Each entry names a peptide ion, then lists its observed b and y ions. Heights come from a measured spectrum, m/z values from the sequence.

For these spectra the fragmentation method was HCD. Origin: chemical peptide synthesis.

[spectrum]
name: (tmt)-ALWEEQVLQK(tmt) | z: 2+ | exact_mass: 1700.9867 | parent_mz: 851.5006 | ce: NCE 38
| Peak m/z | Rel. Int. | Annotation |
| :-: | :-: | :-: |
| 301.207 | 100 | b1+ |
| 376.276 | 60 | y1+ |
| 414.291 | 87 | b2+ |
| 504.334 | 54 | y2+ |
| 600.371 | 32 | b3+ |
| 617.418 | 59 | y3+ |
| 716.487 | 24 | y4+ |
| 729.413 | 37 | b4+ |
| 844.545 | 16 | y5+ |
| 858.456 | 31 | b5+ |
| 973.588 | 16 | y6+ |
| 986.514 | 44 | b6+ |
| 1085.583 | 33 | b7+ |
| 1102.631 | 16 | y7+ |
| 1198.667 | 11 | b8+ |
| 1288.710 | 12 | y8+ |
| 1326.725 | 3 | b9+ |
| 1401.794 | 6 | y9+ |

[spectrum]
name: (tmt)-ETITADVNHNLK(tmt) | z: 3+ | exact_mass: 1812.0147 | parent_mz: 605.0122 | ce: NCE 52
| Peak m/z | Rel. Int. | Annotation |
| :-: | :-: | :-: |
| 359.213 | 67 | b1+ |
| 376.276 | 73 | y1+ |
| 460.260 | 100 | b2+ |
| 489.360 | 33 | y2+ |
| 573.345 | 48 | b3+ |
| 603.403 | 25 | y3+ |
| 674.392 | 31 | b4+ |
| 745.429 | 12 | b5+ |
| 860.456 | 55 | b6+ |
| 959.525 | 2 | b7+ |
| 1073.568 | 3 | b8+ |

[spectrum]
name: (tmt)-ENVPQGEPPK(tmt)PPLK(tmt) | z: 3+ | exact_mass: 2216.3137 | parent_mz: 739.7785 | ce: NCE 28
| Peak m/z | Rel. Int. | Annotation |
| :-: | :-: | :-: |
| 342.236 | 2 | y4++ |
| 359.213 | 4 | b1+ |
| 376.276 | 2 | y1+ |
| 473.256 | 5 | b2+ |
| 520.865 | 1 | y5++ |
| 569.392 | 2 | y6++ |
| 572.324 | 20 | b3+ |
| 586.413 | 4 | y3+ |
| 617.918 | 100 | y7++ |
| 683.465 | 28 | y4+ |
| 710.950 | 1 | y9++ |
| 767.935 | 39 | b10++ |
| 797.435 | 4 | b5+ |
| 816.461 | 1 | b11++ |
| 823.506 | 27 | y11++ |
| 854.457 | 2 | b6+ |
| 873.040 | 1 | y12++ |
| 921.530 | 1 | b13++ |
| 930.061 | 2 | y13++ |
| 983.500 | 33 | b7+ |
| 1137.776 | 2 | y6+ |
| 1234.829 | 5 | y7+ |

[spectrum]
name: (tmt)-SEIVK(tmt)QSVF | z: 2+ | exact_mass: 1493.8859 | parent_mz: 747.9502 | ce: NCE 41
| Peak m/z | Rel. Int. | Annotation |
| :-: | :-: | :-: |
| 166.086 | 2 | y1+ |
| 317.202 | 21 | b1+ |
| 419.255 | 2 | y5++ |
| 446.245 | 100 | b2+ |
| 508.331 | 29 | b5++ |
| 559.329 | 81 | b3+ |
| 572.361 | 35 | b6++ |
| 615.877 | 39 | b7++ |
| 658.397 | 56 | b4+ |
| 665.411 | 9 | b8++ |
| 837.503 | 21 | y5+ |
| 936.572 | 11 | y6+ |
| 1015.655 | 2 | b5+ |
| 1049.656 | 5 | y7+ |
| 1143.714 | 3 | b6+ |
| 1178.698 | 3 | y8+ |

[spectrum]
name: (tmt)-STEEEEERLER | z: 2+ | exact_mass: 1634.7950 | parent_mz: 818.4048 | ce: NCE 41
| Peak m/z | Rel. Int. | Annotation |
| :-: | :-: | :-: |
| 175.119 | 100 | y1+ |
| 304.162 | 11 | y2+ |
| 317.202 | 35 | b1+ |
| 417.246 | 39 | y3+ |
| 418.250 | 23 | b2+ |
| 547.292 | 40 | b3+ |
| 573.347 | 12 | y4+ |
| 610.286 | 22 | b8++ |
| 666.828 | 5 | b9++ |
| 676.335 | 46 | b4+ |
| 702.389 | 7 | y5+ |
| 731.349 | 20 | b10++ |
| 805.378 | 48 | b5+ |
| 934.420 | 44 | b6+ |
| 1063.463 | 25 | b7+ |
| 1461.691 | 17 | b10+ |

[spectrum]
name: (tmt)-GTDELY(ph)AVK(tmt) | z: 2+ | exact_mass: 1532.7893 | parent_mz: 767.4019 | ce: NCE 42
| Peak m/z | Rel. Int. | Annotation |
| :-: | :-: | :-: |
| 287.192 | 17 | b1+ |
| 376.276 | 75 | y1+ |
| 388.239 | 14 | b2+ |
| 475.344 | 25 | y2+ |
| 503.266 | 100 | b3+ |
| 546.381 | 22 | y3+ |
| 632.309 | 51 | b4+ |
| 745.393 | 38 | b5+ |
| 789.411 | 9 | y4+ |
| 902.495 | 4 | y5+ |
| 988.423 | 20 | b6+ |
| 1059.460 | 11 | b7+ |
| 1158.528 | 3 | b8+ |

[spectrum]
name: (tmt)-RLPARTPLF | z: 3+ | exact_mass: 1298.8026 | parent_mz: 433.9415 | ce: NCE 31
| Peak m/z | Rel. Int. | Annotation |
| :-: | :-: | :-: |
| 166.086 | 100 | y1+ |
| 193.639 | 65 | b1++ |
| 250.181 | 8 | b2++ |
| 279.170 | 4 | y2+ |
| 334.226 | 8 | b4++ |
| 376.223 | 12 | y3+ |
| 386.271 | 12 | b1+ |
| 401.235 | 4 | y7++ |
| 412.277 | 15 | b5++ |
| 462.801 | 4 | b6++ |
| 511.327 | 15 | b7++ |
| 567.869 | 19 | b8++ |
| 633.372 | 4 | y5+ |
| 704.409 | 8 | y6+ |
| 801.462 | 58 | y7+ |
| 914.546 | 12 | y8+ |

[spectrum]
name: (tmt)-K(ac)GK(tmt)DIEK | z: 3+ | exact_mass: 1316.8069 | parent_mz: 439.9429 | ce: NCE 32
| Peak m/z | Rel. Int. | Annotation |
| :-: | :-: | :-: |
| 147.113 | 18 | y1+ |
| 276.155 | 6 | y2+ |
| 389.239 | 9 | y3+ |
| 400.276 | 3 | b1+ |
| 407.781 | 13 | b3++ |
| 465.295 | 100 | b4++ |
| 521.837 | 39 | b5++ |
| 586.358 | 64 | b6++ |

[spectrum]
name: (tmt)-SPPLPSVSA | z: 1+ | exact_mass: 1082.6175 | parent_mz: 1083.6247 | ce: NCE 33
| Peak m/z | Rel. Int. | Annotation |
| :-: | :-: | :-: |
| 276.155 | 1 | y3+ |
| 317.202 | 26 | b1+ |
| 414.255 | 4 | b2+ |
| 460.240 | 20 | y5+ |
| 511.308 | 2 | b3+ |
| 573.324 | 3 | y6+ |
| 624.392 | 49 | b4+ |
| 670.377 | 4 | y7+ |
| 767.430 | 100 | y8+ |
| 808.477 | 7 | b6+ |
| 907.545 | 8 | b7+ |
| 994.577 | 4 | b8+ |

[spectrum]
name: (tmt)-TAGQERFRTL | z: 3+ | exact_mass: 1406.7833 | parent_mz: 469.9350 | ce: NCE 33
| Peak m/z | Rel. Int. | Annotation |
| :-: | :-: | :-: |
| 132.102 | 25 | y1+ |
| 233.150 | 25 | y2+ |
| 331.218 | 25 | b1+ |
| 346.714 | 38 | y5++ |
| 389.251 | 25 | y3+ |
| 402.255 | 62 | b2+ |
| 436.743 | 38 | b6++ |
| 459.276 | 100 | b3+ |
| 510.277 | 12 | b7++ |
| 536.319 | 62 | y4+ |
| 539.294 | 25 | y9++ |
| 587.335 | 38 | b4+ |
| 588.328 | 12 | b8++ |
| 716.378 | 25 | b5+ |

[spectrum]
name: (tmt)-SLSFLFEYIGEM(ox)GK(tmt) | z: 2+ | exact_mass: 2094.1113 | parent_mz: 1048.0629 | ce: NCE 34
| Peak m/z | Rel. Int. | Annotation |
| :-: | :-: | :-: |
| 317.202 | 47 | b1+ |
| 376.276 | 91 | y1+ |
| 430.286 | 48 | b2+ |
| 433.297 | 50 | y2+ |
| 517.318 | 75 | b3+ |
| 580.333 | 18 | y3+ |
| 664.387 | 62 | b4+ |
| 709.375 | 15 | y4+ |
| 766.397 | 55 | y5+ |
| 777.471 | 100 | b5+ |
| 879.481 | 21 | y6+ |
| 924.539 | 68 | b6+ |
| 1042.544 | 19 | y7+ |
| 1053.582 | 87 | b7+ |
| 1171.587 | 20 | y8+ |
| 1216.645 | 38 | b8+ |
| 1318.655 | 21 | y9+ |
| 1329.729 | 19 | b9+ |

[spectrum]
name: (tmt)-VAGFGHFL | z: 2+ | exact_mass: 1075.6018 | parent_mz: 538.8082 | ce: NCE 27
| Peak m/z | Rel. Int. | Annotation |
| :-: | :-: | :-: |
| 279.170 | 12 | y2+ |
| 329.239 | 2 | b1+ |
| 399.727 | 100 | b6++ |
| 416.229 | 3 | y3+ |
| 457.297 | 2 | b3+ |
| 473.261 | 41 | b7++ |
| 604.366 | 4 | b4+ |
| 661.387 | 29 | b5+ |
| 798.446 | 12 | b6+ |

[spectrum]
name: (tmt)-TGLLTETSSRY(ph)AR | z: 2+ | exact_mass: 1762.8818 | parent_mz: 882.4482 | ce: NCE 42
| Peak m/z | Rel. Int. | Annotation |
| :-: | :-: | :-: |
| 175.119 | 55 | y1+ |
| 246.156 | 9 | y2+ |
| 331.218 | 57 | b1+ |
| 388.239 | 92 | b2+ |
| 460.703 | 3 | y7++ |
| 489.186 | 11 | y3+ |
| 501.323 | 100 | b3+ |
| 614.407 | 50 | b4+ |
| 632.290 | 4 | y10++ |
| 638.359 | 12 | b10++ |
| 645.287 | 8 | y4+ |
| 715.455 | 23 | b5+ |
| 732.319 | 4 | y5+ |
| 759.874 | 6 | b11++ |
| 795.392 | 10 | b12++ |
| 819.351 | 4 | y6+ |
| 844.498 | 24 | b6+ |
| 920.399 | 11 | y7+ |
| 945.545 | 10 | b7+ |
| 1032.578 | 5 | b8+ |
| 1119.609 | 6 | b9+ |
| 1150.489 | 6 | y9+ |
| 1263.573 | 5 | y10+ |
| 1433.678 | 4 | y12+ |

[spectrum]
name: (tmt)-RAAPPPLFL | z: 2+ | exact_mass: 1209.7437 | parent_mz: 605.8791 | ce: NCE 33
| Peak m/z | Rel. Int. | Annotation |
| :-: | :-: | :-: |
| 132.102 | 2 | y1+ |
| 279.170 | 31 | y2+ |
| 313.203 | 10 | b4++ |
| 361.729 | 69 | b5++ |
| 386.271 | 2 | b1+ |
| 410.256 | 54 | b6++ |
| 457.308 | 2 | b2+ |
| 466.798 | 100 | b7++ |
| 489.307 | 3 | y4+ |
| 528.346 | 13 | b3+ |
| 540.332 | 66 | b8++ |
| 586.360 | 7 | y5+ |
| 625.398 | 4 | b4+ |
| 683.413 | 10 | y6+ |
| 722.451 | 2 | b5+ |
| 932.588 | 34 | b7+ |
| 1079.656 | 2 | b8+ |